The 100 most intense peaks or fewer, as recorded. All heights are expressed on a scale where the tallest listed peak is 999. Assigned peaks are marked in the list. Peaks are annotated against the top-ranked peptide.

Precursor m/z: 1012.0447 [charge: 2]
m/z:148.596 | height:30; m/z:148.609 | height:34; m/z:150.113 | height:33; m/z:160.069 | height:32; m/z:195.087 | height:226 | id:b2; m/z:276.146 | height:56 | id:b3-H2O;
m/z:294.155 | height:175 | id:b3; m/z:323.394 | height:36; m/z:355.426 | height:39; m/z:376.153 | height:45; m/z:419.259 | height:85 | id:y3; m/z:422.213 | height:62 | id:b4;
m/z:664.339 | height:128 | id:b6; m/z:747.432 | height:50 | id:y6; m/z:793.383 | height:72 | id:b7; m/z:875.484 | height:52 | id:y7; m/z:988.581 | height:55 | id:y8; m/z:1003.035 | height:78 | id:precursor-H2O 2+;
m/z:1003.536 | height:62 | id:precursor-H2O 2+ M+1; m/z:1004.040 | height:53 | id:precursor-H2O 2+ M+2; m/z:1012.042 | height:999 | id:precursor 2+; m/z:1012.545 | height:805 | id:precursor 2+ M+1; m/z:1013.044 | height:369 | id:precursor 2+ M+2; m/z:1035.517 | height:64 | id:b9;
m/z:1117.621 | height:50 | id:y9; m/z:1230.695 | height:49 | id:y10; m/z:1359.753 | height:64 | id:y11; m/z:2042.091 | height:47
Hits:
* HGVQELEIELQSQLSK(+57.02)K - 70%

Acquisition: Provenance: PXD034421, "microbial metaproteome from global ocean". The sample analysed here came from Escherichia coli. Digestion protease: trypsin. The data come from Q Exactive.